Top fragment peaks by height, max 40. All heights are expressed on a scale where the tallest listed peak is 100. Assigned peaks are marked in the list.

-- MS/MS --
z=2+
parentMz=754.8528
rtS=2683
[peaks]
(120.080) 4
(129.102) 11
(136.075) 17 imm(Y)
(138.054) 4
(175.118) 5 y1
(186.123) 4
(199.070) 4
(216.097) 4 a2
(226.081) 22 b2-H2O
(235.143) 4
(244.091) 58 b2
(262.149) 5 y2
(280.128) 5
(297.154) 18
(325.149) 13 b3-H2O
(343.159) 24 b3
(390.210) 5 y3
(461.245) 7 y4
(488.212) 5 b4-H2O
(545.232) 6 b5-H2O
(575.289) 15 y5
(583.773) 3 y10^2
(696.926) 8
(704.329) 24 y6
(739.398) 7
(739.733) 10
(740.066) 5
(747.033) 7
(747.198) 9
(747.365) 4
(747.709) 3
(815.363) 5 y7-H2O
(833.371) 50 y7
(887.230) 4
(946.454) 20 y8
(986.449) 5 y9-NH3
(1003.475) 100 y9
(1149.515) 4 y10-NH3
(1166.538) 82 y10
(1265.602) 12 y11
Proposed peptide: ENVYGLEENAQSR (very high, 99%)
PTMs: none
Monoisotopic mass: 1507.6903 Da
Residues whose order the peaks leave open: E1-N2

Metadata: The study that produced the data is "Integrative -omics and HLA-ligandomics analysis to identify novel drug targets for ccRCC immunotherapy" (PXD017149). Organism(s): Homo sapiens. Sample details: material: tumor tissue; clinical group: clear cell renal cell carcinoma; extract: HLA class II peptides (Tü39 and L243 immunoprecipitation). Measurement was carried out with no protease digestion. Acquired on LTQ Orbitrap with HCD.